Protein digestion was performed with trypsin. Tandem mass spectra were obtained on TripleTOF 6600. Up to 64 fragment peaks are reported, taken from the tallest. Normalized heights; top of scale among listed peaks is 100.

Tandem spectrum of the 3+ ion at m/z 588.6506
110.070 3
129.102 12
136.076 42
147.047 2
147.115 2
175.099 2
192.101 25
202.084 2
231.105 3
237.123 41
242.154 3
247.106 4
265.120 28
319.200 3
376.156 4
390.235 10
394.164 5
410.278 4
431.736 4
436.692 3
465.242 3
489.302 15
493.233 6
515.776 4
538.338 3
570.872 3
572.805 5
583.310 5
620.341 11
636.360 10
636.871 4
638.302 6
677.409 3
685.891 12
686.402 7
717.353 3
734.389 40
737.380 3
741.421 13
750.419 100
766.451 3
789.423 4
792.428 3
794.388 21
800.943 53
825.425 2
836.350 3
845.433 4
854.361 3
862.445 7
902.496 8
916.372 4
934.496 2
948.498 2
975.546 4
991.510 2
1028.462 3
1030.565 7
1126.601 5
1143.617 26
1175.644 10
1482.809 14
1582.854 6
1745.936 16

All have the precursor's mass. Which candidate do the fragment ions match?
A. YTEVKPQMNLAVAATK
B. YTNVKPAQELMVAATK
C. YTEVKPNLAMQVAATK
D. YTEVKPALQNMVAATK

D, which is YTEVKPALQNMVAATK. Count the b and y ions that match: 12 for A, 10 for B, 12 for C and 21 for D.

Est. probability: 99%
Ions assigned: 750.419: y14^2, 800.943: y15^2, 136.076: imm(Y), 237.123: a2, 734.389: y7, 265.120: b2, 1143.617: y11, 489.302: y5, 1482.809: y14-NH3, 741.421: y14-H2O^2, 685.891: y13^2, 129.102: y1-H2O, 620.341: y6, 636.360: y12^2, 390.235: y4, 902.496: b8, 1030.565: b9, 862.445: y8, 1582.854: y15-H2O, 493.233: b4, 1126.601: b10-H2O, 394.164: b3, 572.805: b10^2, 376.156: b3-H2O, 410.278: internal-KPAL, 515.776: b9^2, 975.546: y9, 247.106: b2-H2O, 789.423: b7, 845.433: y8-NH3, 319.200: y3, 792.428: y15-NH3^2, 717.353: y7-NH3, 147.115: y1